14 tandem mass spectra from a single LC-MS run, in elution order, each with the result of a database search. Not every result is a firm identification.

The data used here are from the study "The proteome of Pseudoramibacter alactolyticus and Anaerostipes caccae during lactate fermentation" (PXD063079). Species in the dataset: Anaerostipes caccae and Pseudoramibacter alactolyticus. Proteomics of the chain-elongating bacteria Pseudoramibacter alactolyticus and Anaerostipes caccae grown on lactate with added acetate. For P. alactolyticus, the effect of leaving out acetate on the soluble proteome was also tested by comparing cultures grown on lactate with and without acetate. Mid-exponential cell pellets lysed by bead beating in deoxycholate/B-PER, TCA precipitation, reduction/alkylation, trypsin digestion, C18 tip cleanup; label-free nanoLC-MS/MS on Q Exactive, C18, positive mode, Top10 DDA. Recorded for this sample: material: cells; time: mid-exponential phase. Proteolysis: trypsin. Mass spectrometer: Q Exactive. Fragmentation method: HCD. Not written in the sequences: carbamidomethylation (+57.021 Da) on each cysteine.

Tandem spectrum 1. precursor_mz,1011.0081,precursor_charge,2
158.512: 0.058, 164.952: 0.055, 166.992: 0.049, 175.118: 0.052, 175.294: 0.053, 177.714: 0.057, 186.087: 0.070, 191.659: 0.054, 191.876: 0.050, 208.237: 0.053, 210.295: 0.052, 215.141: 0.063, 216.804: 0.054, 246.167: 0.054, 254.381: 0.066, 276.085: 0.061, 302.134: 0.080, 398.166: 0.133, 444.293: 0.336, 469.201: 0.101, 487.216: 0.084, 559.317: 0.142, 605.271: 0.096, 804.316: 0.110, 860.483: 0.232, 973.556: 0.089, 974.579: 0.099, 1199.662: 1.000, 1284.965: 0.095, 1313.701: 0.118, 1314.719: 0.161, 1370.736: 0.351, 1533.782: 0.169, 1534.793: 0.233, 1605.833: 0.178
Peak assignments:
mz,ion
175.118,y(1)
186.087,b(2)
302.134,int(TEA)
398.166,b(4)-H2O
444.293,y(4)
469.201,b(5)-H2O
487.216,b(5)
559.317,y(5)
804.316,b(8)-NH3
860.483,y(8)
973.556,y(9)
1199.662,y(11)
1313.701,y(12)
1370.736,y(13)
1533.782,y(14)
1534.793,y(14) iso1
Ranked matches:
1. ANTEAYGNPEITTVDIGVR via the M+1 peak | 0.99
Calculated mass: 2018.9909 Da

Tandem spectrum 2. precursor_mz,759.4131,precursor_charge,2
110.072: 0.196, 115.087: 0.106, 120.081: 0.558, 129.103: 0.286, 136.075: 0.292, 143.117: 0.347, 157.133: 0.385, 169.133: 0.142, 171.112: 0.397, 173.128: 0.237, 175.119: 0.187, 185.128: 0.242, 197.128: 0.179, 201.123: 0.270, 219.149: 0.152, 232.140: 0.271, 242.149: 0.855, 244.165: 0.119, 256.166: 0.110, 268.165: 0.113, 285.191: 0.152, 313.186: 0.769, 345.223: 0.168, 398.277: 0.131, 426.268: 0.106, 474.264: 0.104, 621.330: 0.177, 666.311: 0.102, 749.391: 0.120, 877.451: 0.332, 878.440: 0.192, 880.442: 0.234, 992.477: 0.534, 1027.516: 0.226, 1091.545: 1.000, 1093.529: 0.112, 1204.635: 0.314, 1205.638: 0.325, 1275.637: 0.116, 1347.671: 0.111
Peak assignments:
mz,ion
120.081,Imm-F
143.117,a(2)
157.133,int(IA-CO)
171.112,b(2)
175.119,y(1)
185.128,int(IA)
232.140,y(2)
242.149,b(3)
256.166,int(IAA)
285.191,a(4)
313.186,b(4)
345.223,y(3)
398.277,a(5)
426.268,b(5)
474.264,y(4)
621.330,y(5)
749.391,y(6)
877.451,y(7)
992.477,y(8)
1091.545,y(9)
1204.635,y(10)
1205.638,y(10) iso1
Ranked matches:
1. GIAAIVDQQFEIGR via the M+1 peak | 0.99
Calculated mass: 1515.8045 Da

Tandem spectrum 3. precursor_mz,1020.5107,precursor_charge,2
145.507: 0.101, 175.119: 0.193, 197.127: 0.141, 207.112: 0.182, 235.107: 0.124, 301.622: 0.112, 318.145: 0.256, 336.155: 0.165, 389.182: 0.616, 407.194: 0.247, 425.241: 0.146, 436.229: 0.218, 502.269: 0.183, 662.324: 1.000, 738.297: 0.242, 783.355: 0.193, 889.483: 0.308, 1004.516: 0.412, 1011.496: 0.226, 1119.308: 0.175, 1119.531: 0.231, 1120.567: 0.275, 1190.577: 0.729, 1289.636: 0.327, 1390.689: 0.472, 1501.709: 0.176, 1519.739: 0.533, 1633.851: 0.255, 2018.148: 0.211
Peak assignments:
mz,ion
175.119,y(1)
207.112,a(2)
235.107,b(2)
318.145,b(3)-H2O
336.155,b(3)
389.182,b(4)-H2O
407.194,b(4)
436.229,y(3)
502.269,b(5)-H2O
662.324,y(5)
889.483,y(7)
1004.516,y(8)
1011.496,precursor-NH3++
1119.531,y(9)
1190.577,y(10)
1289.636,y(11)
1390.689,y(12)
1501.709,y(13)-H2O
1519.739,y(13)
Ranked matches:
1. SFTALETVADDVKPENFR via the M+1 peak | 0.99
Calculated mass: 2038.0007 Da

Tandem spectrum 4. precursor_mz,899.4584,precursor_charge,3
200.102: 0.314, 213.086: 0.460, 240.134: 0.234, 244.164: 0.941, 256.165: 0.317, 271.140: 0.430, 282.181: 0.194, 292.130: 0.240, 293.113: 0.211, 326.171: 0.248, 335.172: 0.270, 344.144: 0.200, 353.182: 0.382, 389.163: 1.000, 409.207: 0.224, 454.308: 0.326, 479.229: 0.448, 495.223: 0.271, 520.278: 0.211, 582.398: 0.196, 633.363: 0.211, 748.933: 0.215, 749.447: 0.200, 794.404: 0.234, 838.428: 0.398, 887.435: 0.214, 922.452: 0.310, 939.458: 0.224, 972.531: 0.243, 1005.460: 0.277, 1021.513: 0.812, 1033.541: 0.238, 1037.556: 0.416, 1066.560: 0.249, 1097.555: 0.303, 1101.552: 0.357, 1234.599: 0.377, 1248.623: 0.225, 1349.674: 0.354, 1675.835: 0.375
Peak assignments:
mz,ion
244.164,y(2)
326.171,int(EVP)
389.163,b(3)
454.308,y(4)
520.278,int(KYEV)
582.398,y(5)
922.452,b(7)
972.531,y(8)
1021.513,b(8)
1037.556,y(9)-CH4SO
1097.555,y(18)++
1101.552,y(9)
1248.623,y(10)
1349.674,y(11)
Ranked matches:
1. AMWIKYEVPDITFEDM(ox)QKPLPK via the M+1 peak | 0.99
Calculated mass: 2694.3437 Da

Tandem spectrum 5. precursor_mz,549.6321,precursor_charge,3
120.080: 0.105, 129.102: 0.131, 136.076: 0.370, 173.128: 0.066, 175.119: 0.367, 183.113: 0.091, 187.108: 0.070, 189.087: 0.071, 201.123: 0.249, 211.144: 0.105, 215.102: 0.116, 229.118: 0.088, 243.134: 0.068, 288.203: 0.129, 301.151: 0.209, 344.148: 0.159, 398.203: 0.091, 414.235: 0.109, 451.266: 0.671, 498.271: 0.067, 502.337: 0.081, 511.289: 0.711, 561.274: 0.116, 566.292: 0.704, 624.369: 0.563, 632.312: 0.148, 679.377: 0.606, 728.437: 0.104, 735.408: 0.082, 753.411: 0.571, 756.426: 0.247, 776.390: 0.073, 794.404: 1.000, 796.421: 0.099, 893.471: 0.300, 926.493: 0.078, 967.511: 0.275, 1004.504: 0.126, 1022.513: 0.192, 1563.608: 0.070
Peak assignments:
mz,ion
136.076,Imm-Y
175.119,y(1)
187.108,int(VD-CO)
201.123,int(EV-CO)
211.144,int(PL)
215.102,int(VD)
229.118,int(EV)
243.134,int(LE)
288.203,y(2)
301.151,b(3)
398.203,b(4)
451.266,y(3)
511.289,b(5)
566.292,y(4)
624.369,b(6)
679.377,y(5)
735.408,b(7)-H2O
753.411,b(7)
776.390,y(6)-H2O
794.404,y(6)
893.471,y(7)
967.511,b(9)
1004.504,y(8)-H2O
1022.513,y(8)
Ranked matches:
1. KGDPLLEVDLDYLR via the M+1 peak | 0.99
Calculated mass: 1644.8723 Da

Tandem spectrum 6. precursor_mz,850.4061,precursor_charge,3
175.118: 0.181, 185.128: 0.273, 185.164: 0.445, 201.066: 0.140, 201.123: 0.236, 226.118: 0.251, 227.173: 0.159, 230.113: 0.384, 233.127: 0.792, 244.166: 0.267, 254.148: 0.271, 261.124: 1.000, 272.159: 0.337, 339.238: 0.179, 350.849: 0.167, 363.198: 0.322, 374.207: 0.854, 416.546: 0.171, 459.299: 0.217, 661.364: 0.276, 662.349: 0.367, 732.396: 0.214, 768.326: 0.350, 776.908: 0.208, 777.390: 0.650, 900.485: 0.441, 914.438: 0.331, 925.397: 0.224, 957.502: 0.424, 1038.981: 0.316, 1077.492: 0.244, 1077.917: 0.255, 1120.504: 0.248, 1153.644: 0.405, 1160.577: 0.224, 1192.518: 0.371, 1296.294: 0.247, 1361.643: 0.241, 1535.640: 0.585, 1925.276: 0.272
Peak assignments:
mz,ion
175.118,y(1)
185.164,a(2)
363.198,y(3)
374.207,int(PYL)
662.349,y(6)
768.326,y(13)++
914.438,y(8)
925.397,y(16)++
1077.492,y(9)
1192.518,y(10)
1535.640,y(13)
Ranked matches:
1. LVPYLLAENPDMDYHDALDTSR via the M+1 peak | 0.90
Calculated mass: 2547.1952 Da

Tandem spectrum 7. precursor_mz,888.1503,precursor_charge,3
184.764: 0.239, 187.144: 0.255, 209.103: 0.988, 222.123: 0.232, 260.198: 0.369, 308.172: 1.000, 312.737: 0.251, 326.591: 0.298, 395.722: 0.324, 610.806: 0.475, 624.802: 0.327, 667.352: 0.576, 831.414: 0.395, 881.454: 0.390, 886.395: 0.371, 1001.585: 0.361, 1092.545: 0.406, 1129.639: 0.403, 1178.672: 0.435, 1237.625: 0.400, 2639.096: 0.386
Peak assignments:
mz,ion
187.144,y(3)++
260.198,y(2)
610.806,b(11)++
667.352,b(12)++
1001.585,y(9)
1129.639,y(10)
Ranked matches:
1. ERVEAHQAAVELAQQIDASELIIK via the M+1 peak | 0.80
2. ERVEAHQAAVELAQ(deam)QIDASELIIK | 0.05
3. something else | 0.15

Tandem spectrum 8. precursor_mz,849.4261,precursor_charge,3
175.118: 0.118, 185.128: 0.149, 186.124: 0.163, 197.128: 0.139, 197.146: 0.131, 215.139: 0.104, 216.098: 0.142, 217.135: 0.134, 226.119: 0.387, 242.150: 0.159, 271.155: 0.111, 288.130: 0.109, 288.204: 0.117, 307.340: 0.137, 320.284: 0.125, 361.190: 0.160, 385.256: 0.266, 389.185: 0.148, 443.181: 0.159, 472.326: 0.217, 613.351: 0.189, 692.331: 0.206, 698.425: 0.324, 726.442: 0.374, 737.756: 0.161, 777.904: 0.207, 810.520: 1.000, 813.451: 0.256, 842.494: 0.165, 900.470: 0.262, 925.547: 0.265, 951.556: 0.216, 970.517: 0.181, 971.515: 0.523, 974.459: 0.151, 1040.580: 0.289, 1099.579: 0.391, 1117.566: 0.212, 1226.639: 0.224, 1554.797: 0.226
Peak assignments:
mz,ion
175.118,y(1)
226.119,int(AGP)
288.204,y(2)
443.181,int(PTED)
472.326,y(4)
810.520,y(7)
925.547,y(8)
1040.580,y(9)
1226.639,y(11)
Ranked matches:
1. AFSSAVGAGPFPTEDADDPQIAIIR via the M+1 peak | 0.90
Calculated mass: 2544.2496 Da

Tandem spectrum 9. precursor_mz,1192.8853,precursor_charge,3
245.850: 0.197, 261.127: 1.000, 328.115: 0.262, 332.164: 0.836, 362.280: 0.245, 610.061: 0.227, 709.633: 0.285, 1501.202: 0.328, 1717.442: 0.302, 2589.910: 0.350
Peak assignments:
mz,ion
261.127,b(2)
328.115,int(DPD)
332.164,b(3)
Ranked matches:
1. M(ox)LAEDPDITVPILGHSCFNGAFTSSPYQGMSSK via the M+3 peak | 0.40
2. M(ox)LAEDPDITVPILGHSCFN(deam)GAFTSSPYQGMSSK via the M+2 peak | 0.20
3. something else | 0.40

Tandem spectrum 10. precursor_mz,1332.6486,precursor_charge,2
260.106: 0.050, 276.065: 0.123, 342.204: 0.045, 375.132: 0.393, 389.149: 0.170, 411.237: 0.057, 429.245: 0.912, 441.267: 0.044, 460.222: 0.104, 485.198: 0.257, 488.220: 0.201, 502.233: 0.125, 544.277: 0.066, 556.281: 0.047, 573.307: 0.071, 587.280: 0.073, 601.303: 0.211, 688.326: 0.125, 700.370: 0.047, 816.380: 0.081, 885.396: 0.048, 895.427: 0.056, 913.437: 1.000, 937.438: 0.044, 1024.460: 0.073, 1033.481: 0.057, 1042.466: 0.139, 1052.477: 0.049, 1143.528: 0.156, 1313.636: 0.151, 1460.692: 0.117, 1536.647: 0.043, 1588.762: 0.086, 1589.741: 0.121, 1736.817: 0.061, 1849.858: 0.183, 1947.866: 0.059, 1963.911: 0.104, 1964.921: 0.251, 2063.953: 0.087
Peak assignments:
mz,ion
260.106,b(2)
276.065,int(CD)
342.204,int(DIL)
375.132,b(3)
389.149,int(CDI)
429.245,y(5)
441.267,int(DILV)
460.222,a(4)
485.198,int(PGAGSD)
488.220,b(4)
502.233,int(CDIL)
544.277,y(6)
573.307,a(5)
601.303,b(5)
688.326,y(8)
700.370,b(6)
816.380,y(10)
895.427,y(11)-H2O
913.437,y(11)
1024.460,y(12)-H2O
1042.466,y(12)
1143.528,y(13)
1313.636,y(15)
1460.692,y(16)
1588.762,y(18)
1849.858,y(21)
1963.911,y(22)
1964.921,y(22) iso1
Ranked matches:
1. VCDILVNGGFGAFGLTEPGAGSDPGAGK via the M+1 peak | 0.75
2. VCDILVN(deam)GGFGAFGLTEPGAGSDPGAGK | 0.20

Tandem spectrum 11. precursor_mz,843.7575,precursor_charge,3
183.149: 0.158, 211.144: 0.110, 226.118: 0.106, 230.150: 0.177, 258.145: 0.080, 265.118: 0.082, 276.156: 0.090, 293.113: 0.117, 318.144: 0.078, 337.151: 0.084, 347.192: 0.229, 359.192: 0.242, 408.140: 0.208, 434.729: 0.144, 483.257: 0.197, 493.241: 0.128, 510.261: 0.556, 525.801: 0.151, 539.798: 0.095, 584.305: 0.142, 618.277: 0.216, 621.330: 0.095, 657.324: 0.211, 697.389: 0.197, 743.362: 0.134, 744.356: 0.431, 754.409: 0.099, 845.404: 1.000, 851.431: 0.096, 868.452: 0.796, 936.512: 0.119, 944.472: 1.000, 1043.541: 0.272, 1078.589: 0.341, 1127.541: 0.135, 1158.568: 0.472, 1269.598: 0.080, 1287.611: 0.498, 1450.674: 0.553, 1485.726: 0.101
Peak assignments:
mz,ion
183.149,int(PL-CO)
211.144,int(PL)
226.118,int(PGA)
230.150,b(2)
258.145,y(2)-H2O
265.118,int(YE-CO)
276.156,y(2)
293.113,int(YE)
347.192,y(3)
359.192,b(3)
408.140,int(YED)
434.729,b(9)++
483.257,b(10)++
510.261,y(4)
539.798,b(11)++
584.305,b(6)
618.277,int(PLYED)
621.330,b(12)++
657.324,y(5)
697.389,b(7)
743.362,b(14)++
744.356,y(6)
754.409,b(8)
845.404,y(7)
851.431,b(9)-NH3
868.452,b(9)
944.472,y(8)
1043.541,y(9)
1078.589,b(11)
1158.568,y(10)
1269.598,y(11)-H2O
1287.611,y(11)
1450.674,y(12)
1485.726,b(14)
Ranked matches:
1. TKEPGALGNPLYEDVVTSFYAEK via the M+1 peak | 0.99
Calculated mass: 2527.2482 Da

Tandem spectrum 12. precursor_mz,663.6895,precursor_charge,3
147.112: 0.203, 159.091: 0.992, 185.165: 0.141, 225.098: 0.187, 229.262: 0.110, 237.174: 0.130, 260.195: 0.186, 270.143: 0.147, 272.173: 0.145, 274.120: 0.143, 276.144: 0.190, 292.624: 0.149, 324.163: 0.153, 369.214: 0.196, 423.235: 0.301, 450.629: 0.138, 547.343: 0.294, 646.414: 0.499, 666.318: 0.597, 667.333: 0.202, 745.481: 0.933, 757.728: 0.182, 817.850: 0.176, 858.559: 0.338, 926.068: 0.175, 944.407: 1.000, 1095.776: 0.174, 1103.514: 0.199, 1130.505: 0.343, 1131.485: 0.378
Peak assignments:
mz,ion
147.112,y(1)
159.091,Imm-W
225.098,b(2)
260.195,y(2)
324.163,b(3)
423.235,b(4)
547.343,y(5)
646.414,y(6)
666.318,b(6)
745.481,y(7)
858.559,y(8)
944.407,b(8)
1130.505,b(9)
Ranked matches:
1. HSVVQDYDWIVVSTVLK via the M+1 peak | 0.99
Calculated mass: 1987.0415 Da

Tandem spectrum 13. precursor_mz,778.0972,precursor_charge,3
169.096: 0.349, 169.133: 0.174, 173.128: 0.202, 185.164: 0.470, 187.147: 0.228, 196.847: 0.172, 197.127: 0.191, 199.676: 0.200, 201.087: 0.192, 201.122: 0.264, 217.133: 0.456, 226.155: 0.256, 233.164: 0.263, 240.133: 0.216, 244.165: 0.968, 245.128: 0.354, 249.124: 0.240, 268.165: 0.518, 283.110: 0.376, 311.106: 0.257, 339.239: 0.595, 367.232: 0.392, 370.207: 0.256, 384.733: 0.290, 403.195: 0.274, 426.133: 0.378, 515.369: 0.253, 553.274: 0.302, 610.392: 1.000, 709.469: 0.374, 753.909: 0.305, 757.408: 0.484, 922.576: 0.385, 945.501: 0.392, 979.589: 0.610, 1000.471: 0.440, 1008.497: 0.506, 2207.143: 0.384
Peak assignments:
mz,ion
226.155,y(2)-H2O
244.165,y(2)
268.165,int(PGL)
283.110,a(2)
311.106,b(2)
339.239,int(IKP)
367.232,int(VPGL)
426.133,b(3)
553.274,b(9)++
610.392,y(6)
709.469,y(7)
922.576,y(10)
979.589,y(11)
1008.497,b(8)
Ranked matches:
1. M(ox)YDIKPMLPFVGGGVVPGLVPK via the M+2 peak | 0.90
Calculated mass: 2329.2578 Da

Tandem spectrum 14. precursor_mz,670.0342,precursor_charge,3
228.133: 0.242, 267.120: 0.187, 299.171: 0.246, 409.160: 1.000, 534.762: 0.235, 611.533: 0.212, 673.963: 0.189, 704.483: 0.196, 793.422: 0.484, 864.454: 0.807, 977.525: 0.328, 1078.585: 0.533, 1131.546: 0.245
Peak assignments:
mz,ion
228.133,b(2)
299.171,b(3)
793.422,y(6)
864.454,y(7)
1078.585,y(9)
Ranked matches:
1. VQAAADLLFTIANYLVER via the M+1 peak | 0.90
Calculated mass: 2006.0837 Da